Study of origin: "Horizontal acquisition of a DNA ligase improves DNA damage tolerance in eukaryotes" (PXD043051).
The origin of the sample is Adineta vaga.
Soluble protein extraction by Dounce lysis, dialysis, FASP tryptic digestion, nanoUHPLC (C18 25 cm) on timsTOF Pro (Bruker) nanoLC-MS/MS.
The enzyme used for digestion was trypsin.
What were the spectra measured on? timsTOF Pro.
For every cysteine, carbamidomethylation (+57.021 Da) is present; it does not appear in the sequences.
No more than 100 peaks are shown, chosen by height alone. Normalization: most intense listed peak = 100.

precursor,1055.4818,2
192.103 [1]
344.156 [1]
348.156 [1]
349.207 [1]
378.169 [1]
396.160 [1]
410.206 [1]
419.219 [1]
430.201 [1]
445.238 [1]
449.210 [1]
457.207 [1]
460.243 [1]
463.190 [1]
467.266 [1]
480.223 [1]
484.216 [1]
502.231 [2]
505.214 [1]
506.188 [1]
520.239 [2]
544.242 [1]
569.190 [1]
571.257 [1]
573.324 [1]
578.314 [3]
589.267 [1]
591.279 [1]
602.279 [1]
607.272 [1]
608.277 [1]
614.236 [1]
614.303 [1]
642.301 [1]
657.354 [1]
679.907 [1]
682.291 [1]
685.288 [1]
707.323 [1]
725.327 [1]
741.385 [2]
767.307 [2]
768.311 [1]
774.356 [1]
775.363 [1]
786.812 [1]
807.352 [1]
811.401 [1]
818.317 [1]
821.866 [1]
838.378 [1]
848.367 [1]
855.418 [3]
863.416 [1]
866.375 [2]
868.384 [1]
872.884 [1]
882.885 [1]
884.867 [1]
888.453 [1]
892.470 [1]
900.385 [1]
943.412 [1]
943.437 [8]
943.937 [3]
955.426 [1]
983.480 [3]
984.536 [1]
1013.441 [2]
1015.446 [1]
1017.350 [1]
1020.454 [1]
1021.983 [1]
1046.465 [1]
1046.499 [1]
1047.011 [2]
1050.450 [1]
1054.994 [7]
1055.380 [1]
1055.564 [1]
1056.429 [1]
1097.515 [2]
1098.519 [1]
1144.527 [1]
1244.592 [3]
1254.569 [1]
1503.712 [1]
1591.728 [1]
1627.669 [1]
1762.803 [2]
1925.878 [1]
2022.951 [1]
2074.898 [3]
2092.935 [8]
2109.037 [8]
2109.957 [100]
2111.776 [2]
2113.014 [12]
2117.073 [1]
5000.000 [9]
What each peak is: {"349.207": "y3 +TTK", "578.314": "y5 +TQ", "741.385": "y6 +Y", "855.418": "y7 +N", "983.480": "y8 +Q", "1097.515": "y9 +N", "1244.592": "y10 +F", "1503.712": "y12 +CV", "1762.803": "y15 +TAS", "1925.878": "y16 +Y", "2022.951": "y17 +P", "348.156": "b3 +SPY", "449.210": "b4 +T", "520.239": "b5 +A", "607.272": "b6 +S", "767.307": "b7 +C", "866.375": "b8 +V", "1013.441": "b9 +F", "460.243": "y4-NH3", "838.378": "y7-NH3", "502.231": "b5-H2O", "589.267": "b6-H2O", "848.367": "b8-H2O", "1046.465": "prec-H2O++", "2109.957": "prec", "768.311": "b7 M+1", "1098.519": "y9 M+1"}
Peptide candidates:
1) SPYTASCVFNQNYTQTTK | confident
Theoretical neutral mass: 2108.9473 Da
Precursor error: +0.8 ppm
Explained intensity: 59%
Bonds covered: 14 of 17
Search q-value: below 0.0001
Order not shown by the fragments: T14-Q15, T16-K18